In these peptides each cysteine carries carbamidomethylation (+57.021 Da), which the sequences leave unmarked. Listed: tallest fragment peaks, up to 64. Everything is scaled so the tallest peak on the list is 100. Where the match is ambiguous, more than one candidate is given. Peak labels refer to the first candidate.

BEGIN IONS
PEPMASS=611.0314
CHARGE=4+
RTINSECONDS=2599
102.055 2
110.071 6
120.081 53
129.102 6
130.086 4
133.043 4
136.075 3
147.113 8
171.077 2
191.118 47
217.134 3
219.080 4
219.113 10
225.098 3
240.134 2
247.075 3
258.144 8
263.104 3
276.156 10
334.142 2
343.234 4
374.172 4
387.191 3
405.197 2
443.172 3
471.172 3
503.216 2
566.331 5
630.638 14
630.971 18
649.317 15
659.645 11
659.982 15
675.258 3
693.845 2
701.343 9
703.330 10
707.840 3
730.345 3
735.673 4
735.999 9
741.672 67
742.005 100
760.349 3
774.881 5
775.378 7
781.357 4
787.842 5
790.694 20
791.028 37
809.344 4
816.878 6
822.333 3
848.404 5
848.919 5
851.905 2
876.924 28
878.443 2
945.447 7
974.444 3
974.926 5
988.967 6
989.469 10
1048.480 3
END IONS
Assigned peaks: 147.11 -> y1; 276.16 -> y2; 405.20 -> y3; 649.32 -> y5; 809.34 -> y6; 701.34 -> y11++; 774.88 -> y12++; 848.40 -> y13++; 876.92 -> y14++; 988.97 -> y16++; 659.65 -> y16+++; 703.33 -> y17+++; 741.67 -> y18+++; 790.69 -> y19+++; 219.11 -> b2; 334.14 -> b3; 760.35 -> b13++; 816.88 -> b14++; 129.10 -> y1-H2O; 130.09 -> y1-NH3; 258.14 -> y2-H2O; 387.19 -> y3-H2O; 191.12 -> a2; 219.08 -> internal MS; 225.10 -> internal SH; 247.08 -> internal DM; 263.10 -> internal FD; 374.17 -> internal PFE; 471.17 -> internal DMSH; 503.22 -> internal PFEE; 102.06 -> immonium E; 110.07 -> immonium H; 120.08 -> immonium F; 133.04 -> immonium C(cam); 659.98 -> y16+++ 13C; 742.01 -> y18+++ 13C; 775.38 -> y12++ 13C; 791.03 -> y19+++ 13C; 848.92 -> y13++ 13C; 989.47 -> y16++ 13C
Proposed peptide: AFDMSHGFFPREPICPFEEK, near certain
Modified residues: only the fixed ones; Theoretical neutral mass: 2440.0980 Da; Precursor mass error: -0.6 ppm; Share of listed intensity explained: 83%; Residues whose order the peaks leave open: S5-H6, P10-P13, P16-F17

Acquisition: Experimental condition: run type: standard; material: synthetic tryptic peptide pool. Peptides were fragmented with HCD and the spectra were recorded on Orbitrap Fusion ETD. The sample consists of synthetic peptides.